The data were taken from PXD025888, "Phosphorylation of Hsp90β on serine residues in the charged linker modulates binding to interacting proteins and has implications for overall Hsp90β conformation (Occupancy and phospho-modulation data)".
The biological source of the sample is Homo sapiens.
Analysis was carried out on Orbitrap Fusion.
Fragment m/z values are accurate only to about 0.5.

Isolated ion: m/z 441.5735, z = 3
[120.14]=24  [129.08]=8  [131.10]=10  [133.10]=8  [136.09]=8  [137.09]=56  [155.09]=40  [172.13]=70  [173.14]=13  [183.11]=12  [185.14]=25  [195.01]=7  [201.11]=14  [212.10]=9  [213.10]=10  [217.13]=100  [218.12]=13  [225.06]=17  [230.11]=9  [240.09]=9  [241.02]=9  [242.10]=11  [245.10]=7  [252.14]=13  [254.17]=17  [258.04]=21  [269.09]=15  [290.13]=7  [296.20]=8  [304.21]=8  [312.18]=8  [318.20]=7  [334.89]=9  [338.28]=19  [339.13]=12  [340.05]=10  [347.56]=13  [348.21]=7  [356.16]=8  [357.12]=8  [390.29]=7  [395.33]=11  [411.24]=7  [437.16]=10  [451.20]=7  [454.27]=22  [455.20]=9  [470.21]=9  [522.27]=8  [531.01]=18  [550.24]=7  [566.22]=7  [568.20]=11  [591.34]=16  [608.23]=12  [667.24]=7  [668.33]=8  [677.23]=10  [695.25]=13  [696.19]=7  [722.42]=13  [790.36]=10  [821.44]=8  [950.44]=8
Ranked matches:
* MIQEVMHSLVK(+8) | very strong, 99%
Modified residues: a heavy SILAC label on K11
Calculated monoisotopic mass: 1321.6978 Da
Precursor mass error: +0.7 ppm
Order taken from the database: M1-I2, S8-L9
Identified fragments: 217.13 [a2]; 137.09 [y1-H2O]; 155.09 [y1]; 454.27 [y4]; 254.17 [y2]; 591.34 [y5]; 722.42 [y6]; 455.20 [y4+i]; 950.44 [y8]; 296.20 [y5^2]; 356.16 [b3-NH3]; 821.44 [y7]; 411.24 [y7^2]; 245.10 [b2]